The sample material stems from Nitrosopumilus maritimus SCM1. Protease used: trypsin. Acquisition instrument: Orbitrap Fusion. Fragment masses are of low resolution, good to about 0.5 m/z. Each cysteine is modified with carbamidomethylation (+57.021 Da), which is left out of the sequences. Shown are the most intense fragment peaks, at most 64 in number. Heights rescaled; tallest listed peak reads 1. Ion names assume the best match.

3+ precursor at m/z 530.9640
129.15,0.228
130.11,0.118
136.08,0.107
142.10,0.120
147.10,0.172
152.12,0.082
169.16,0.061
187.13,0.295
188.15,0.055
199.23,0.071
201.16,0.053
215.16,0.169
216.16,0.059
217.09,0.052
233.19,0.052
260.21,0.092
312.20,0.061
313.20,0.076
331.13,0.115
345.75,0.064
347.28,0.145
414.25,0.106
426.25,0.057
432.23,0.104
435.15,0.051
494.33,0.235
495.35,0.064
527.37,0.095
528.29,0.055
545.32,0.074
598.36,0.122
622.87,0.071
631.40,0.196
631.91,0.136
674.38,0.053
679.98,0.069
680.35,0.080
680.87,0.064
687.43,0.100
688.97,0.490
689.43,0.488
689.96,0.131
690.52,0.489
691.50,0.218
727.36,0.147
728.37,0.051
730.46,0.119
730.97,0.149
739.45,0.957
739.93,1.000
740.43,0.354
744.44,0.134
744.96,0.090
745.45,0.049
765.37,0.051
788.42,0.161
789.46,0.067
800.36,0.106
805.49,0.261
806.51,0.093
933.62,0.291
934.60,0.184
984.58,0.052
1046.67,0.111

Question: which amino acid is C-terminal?
Lysine, K.

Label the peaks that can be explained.
y1-18 (129.15) | y1 (147.10) | a2 (187.13) | b2 (215.16) | y2 (260.21) | y6(2+) (345.75) | y3 (347.28) | b4-18 (426.25) | y4 (494.33) | y4 iso1 (495.35) | b5-18 (527.37) | b5 (545.32) | y11(2+) (631.40) | y12-18(2+) (679.98) | y12(2+) (688.97) | y6 (690.52) | y6 iso1 (691.50) | y13-18(2+) (730.46) | y13(2+) (739.45) | y7-17 (788.42) | y7-17 iso1 (789.46) | y7 (805.49) | y7 iso1 (806.51) | y8 (933.62) | y8 iso1 (934.60) | y9 (1046.67)

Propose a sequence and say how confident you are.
{"LTDNTIKDPVFSLK": "almost certain, 99%"}

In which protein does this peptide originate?
Fibronectin type III domain protein (Nmar_1047, A9A3L1), residues 684 to 697.

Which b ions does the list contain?
b2 and b5.

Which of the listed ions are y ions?
y1, y2, y3, y4, y6, y7, y8, y9, y11, y12 and y13.